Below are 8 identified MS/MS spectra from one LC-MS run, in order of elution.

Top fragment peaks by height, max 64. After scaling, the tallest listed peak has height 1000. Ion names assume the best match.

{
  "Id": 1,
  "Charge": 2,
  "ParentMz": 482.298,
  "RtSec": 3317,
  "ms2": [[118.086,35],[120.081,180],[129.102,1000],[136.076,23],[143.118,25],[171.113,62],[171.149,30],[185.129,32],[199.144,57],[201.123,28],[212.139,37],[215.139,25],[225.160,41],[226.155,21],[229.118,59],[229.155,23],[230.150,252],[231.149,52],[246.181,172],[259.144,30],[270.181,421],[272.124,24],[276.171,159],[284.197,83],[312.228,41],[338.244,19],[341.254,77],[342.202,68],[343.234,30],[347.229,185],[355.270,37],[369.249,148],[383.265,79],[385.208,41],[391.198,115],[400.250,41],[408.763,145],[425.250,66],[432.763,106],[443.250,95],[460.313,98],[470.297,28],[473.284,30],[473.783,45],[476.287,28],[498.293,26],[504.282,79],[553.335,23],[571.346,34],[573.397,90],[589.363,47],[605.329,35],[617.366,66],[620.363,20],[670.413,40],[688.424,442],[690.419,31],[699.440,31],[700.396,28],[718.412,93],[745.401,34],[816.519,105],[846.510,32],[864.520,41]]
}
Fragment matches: y1 at 118.086 | y2 at 246.181 | y3 at 347.229 | y4 at 460.313 | y5 at 573.397 | y6 at 688.424 | y7 at 816.519 | y7++ at 408.763 | b2 at 276.171 | b3 at 391.198 | b4 at 504.282 | b5 at 617.366 | b6 at 718.412 | b7 at 846.510 | y2-NH3 at 229.155 | y6-H2O at 670.413 | y7-NH3++ at 400.250 | b2-NH3 at 259.144 | b6-H2O at 700.396 | a4 at 476.287 | a6 at 690.419 | precursor-NH3++ at 473.783 | internal DII at 342.202 | internal ITK at 343.234 | internal DIIT at 443.250 | internal KDII at 470.297 | immonium F at 120.081
Top hit: FKDIITKV, probability 0.99
Calculated monoisotopic mass: 962.5801 Da

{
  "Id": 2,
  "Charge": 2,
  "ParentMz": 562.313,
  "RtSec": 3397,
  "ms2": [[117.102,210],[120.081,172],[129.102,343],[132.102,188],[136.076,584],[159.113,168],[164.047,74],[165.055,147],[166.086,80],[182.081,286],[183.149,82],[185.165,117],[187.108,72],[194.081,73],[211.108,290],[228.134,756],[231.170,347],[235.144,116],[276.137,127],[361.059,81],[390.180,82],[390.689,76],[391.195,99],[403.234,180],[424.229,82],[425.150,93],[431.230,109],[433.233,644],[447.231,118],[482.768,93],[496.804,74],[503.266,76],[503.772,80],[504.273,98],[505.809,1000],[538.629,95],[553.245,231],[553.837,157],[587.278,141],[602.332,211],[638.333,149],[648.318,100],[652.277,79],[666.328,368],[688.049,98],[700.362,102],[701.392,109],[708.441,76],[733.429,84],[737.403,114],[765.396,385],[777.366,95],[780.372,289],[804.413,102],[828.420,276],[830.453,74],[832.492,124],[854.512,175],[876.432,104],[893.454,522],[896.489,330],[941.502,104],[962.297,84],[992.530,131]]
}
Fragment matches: y1 at 132.102 | y2 at 231.170 | y6 at 733.429 | y7 at 896.489 | b2 at 228.134 | b3 at 391.195 | b5 at 652.277 | b6 at 780.372 | b6++ at 390.689 | b7 at 893.454 | b7++ at 447.231 | b8 at 992.530 | y7-CH4SO at 832.492 | b2-NH3 at 211.108 | b7-NH3 at 876.432 | internal NM(ox)K at 390.180 | internal YNM(ox) at 425.150 | internal NM(ox)KI at 503.266 | internal YNM(ox)K at 553.245 | immonium Y at 136.076
Top hit: VQYNM(ox)KIVI, probability 0.99
Calculated monoisotopic mass: 1122.6107 Da
Species: Homo sapiens

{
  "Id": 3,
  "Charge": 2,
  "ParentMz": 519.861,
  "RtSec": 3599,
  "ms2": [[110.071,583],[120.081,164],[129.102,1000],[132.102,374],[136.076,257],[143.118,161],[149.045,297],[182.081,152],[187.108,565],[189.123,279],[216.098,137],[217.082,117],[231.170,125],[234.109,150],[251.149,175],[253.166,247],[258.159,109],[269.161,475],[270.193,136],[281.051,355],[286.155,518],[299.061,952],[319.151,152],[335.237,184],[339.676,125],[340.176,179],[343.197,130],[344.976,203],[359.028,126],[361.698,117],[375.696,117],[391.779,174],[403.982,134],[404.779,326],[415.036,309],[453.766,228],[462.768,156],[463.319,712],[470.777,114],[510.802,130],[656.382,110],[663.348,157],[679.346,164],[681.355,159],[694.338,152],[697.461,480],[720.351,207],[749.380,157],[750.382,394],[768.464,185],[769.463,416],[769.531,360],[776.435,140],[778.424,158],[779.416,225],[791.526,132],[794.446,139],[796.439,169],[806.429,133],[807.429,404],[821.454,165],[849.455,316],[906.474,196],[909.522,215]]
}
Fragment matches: y1 at 132.102 | y2 at 231.170 | y7 at 769.531 | y8++ at 463.319 | b2 at 270.193 | b7++ at 404.779 | b2-NH3 at 253.166 | b7-NH3 at 791.526
Top hit: LRAVIVRVL, probability 0.90
Calculated monoisotopic mass: 1037.7073 Da
Species: Homo sapiens

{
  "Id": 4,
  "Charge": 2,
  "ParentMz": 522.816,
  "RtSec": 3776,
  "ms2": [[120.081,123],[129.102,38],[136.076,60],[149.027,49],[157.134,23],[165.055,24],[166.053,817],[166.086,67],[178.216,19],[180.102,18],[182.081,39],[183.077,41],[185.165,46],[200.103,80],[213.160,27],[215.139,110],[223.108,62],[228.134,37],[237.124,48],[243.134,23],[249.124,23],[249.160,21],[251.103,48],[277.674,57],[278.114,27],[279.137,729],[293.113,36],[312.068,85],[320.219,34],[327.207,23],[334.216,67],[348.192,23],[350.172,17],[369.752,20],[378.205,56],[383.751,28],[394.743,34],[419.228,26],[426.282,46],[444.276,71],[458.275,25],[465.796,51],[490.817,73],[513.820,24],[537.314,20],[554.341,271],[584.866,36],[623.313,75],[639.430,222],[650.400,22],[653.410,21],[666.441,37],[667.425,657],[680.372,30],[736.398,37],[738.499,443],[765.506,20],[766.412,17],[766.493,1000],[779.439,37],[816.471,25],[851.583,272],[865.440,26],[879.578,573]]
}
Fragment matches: y1 at 166.053 | y2 at 279.137 | y3 at 378.205 | b4 at 426.282 | b5 at 554.341 | b5++ at 277.674 | b6 at 667.425 | b6++ at 334.216 | b7 at 766.493 | b7++ at 383.751 | b8 at 879.578 | y2-CH4SO at 215.139 | b5-NH3 at 537.314 | b6-NH3 at 650.400 | a6 at 639.430 | a7 at 738.499 | a8 at 851.583 | precursor-CH4SO++ at 490.817 | internal VI-CO at 185.165 | internal VI at 213.160
Top hit: GRVIQIVLM(ox), probability 0.99
Calculated monoisotopic mass: 1043.6161 Da
Species: Homo sapiens

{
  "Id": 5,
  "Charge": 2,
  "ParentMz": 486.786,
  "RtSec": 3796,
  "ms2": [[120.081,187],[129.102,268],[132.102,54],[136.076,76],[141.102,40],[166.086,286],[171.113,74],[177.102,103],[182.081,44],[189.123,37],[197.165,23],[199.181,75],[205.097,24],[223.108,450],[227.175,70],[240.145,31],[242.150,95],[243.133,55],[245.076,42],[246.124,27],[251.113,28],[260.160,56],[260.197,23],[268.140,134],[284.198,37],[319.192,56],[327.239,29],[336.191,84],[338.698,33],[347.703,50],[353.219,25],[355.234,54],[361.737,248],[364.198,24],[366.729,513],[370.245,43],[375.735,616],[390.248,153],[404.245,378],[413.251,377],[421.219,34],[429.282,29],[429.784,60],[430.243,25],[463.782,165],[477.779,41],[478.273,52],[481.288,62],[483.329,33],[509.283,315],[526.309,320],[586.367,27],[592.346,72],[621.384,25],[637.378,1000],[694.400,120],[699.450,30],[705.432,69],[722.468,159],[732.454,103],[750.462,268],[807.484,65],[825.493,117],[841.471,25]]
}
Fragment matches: y1 at 166.086 | y2 at 223.108 | y3 at 336.191 | y6 at 592.346 | y7 at 705.432 | y7++ at 353.219 | b2 at 268.140 | b5 at 509.283 | b6 at 637.378 | b6++ at 319.192 | b7 at 750.462 | b7++ at 375.735 | b8 at 807.484 | b8++ at 404.245 | y2-H2O at 205.097 | b2-NH3 at 251.113 | b3-NH3 at 364.198 | b4-NH3 at 421.219 | b7-H2O at 732.454 | b7-H2O++ at 366.729 | a2 at 240.145 | a5 at 481.288 | a7 at 722.468 | precursor-H2O++ at 477.779 | precursor-NH3++ at 478.273 | internal LG at 171.113 | internal LGA at 242.150 | internal LGAK at 370.245 | immonium F at 120.081
Top hit: (pyro)-QRLGAKLGF, probability 0.99
Calculated monoisotopic mass: 971.5553 Da
Species: Homo sapiens

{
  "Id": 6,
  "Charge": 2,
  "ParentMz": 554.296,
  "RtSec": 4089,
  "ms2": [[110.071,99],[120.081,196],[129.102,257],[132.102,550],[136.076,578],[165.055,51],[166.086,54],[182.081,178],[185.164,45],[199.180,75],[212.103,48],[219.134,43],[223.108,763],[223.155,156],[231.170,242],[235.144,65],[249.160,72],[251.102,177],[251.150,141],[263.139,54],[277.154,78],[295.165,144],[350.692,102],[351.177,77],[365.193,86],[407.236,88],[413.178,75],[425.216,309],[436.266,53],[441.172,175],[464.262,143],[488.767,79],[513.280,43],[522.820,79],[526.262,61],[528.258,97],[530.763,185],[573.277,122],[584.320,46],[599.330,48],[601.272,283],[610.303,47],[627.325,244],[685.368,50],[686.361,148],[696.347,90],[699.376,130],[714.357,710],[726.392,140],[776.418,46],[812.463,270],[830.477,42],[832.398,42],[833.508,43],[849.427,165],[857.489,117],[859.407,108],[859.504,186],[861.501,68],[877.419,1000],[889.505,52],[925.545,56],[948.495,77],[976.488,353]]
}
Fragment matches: y1 at 132.102 | y2 at 231.170 | y7 at 857.489 | b2 at 251.102 | b5 at 601.272 | b6 at 714.357 | b7 at 877.419 | b8 at 976.488 | b6-H2O at 696.347 | b7-H2O at 859.407 | a2 at 223.108 | a5 at 573.277 | a6 at 686.361 | a7 at 849.427 | a8 at 948.495 | internal HL-CO at 223.155 | internal YV-CO at 235.144 | internal LY-CO at 249.160 | internal HL at 251.150 | internal YV at 263.139 | internal LY at 277.154 | internal VNH at 351.177 | internal NHL at 365.193 | internal VNHL at 464.262 | internal HLYV at 513.280 | internal NHLY at 528.258 | immonium H at 110.071 | immonium Y at 136.076
Top hit: SYVNHLYVI, probability 0.99
Calculated monoisotopic mass: 1106.5760 Da
Species: Homo sapiens

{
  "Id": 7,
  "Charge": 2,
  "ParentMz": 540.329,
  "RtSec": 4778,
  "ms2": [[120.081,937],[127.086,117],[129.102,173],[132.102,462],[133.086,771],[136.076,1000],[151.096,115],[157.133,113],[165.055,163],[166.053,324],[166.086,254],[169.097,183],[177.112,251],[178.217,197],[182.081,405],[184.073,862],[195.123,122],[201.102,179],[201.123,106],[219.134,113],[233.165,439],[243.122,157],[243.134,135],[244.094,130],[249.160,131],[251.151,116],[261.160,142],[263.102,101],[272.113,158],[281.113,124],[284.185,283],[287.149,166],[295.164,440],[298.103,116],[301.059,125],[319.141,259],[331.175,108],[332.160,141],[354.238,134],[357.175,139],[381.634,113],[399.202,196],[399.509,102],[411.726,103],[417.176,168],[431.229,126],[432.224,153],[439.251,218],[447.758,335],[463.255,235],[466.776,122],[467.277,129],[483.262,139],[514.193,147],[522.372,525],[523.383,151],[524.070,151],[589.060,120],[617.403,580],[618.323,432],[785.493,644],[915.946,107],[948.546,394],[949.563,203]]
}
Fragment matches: y1 at 132.102 | y2 at 295.164 | y4 at 463.255 | b5 at 617.403 | b7 at 785.493 | b8 at 948.546 | internal PAY at 332.160 | internal VPAY at 431.229 | immonium Y at 136.076
Top hit: KYLLVPAYI, probability 0.85; alternatively something else, probability 0.15
Calculated monoisotopic mass: 1078.6427 Da

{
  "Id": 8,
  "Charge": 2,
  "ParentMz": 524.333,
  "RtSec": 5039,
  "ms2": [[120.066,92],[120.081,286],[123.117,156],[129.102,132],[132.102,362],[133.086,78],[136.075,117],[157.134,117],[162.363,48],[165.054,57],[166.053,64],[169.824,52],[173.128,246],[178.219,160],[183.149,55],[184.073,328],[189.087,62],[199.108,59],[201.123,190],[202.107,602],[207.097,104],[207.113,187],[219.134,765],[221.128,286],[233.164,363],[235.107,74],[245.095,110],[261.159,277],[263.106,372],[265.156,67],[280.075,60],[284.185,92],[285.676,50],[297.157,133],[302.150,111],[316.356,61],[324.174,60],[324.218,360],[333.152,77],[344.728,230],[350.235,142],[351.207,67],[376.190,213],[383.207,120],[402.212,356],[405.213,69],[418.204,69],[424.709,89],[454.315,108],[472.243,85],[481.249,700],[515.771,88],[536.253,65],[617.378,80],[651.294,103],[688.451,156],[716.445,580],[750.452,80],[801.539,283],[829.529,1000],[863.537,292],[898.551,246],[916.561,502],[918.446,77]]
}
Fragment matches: y1 at 132.102 | y2 at 219.134 | y6 at 750.452 | y7 at 863.537 | b4 at 454.315 | b5 at 617.378 | b6 at 716.445 | b7 at 829.529 | b8 at 916.561 | y2-H2O at 201.123 | b8-H2O at 898.551 | a2 at 157.134 | a6 at 688.451 | a7 at 801.539 | immonium Y at 136.075
Top hit: ALLRYVLSI, probability 0.99
Calculated monoisotopic mass: 1046.6488 Da
Species: Homo sapiens

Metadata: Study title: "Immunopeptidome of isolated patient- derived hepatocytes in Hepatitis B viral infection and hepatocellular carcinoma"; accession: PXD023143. Sample from Homo sapiens. Sample details: extract: HLA-I bound peptides (immunoprecipitation). Protease digestion: not performed. The measurements used Orbitrap Fusion Lumos as the mass spectrometer and HCD for fragmentation.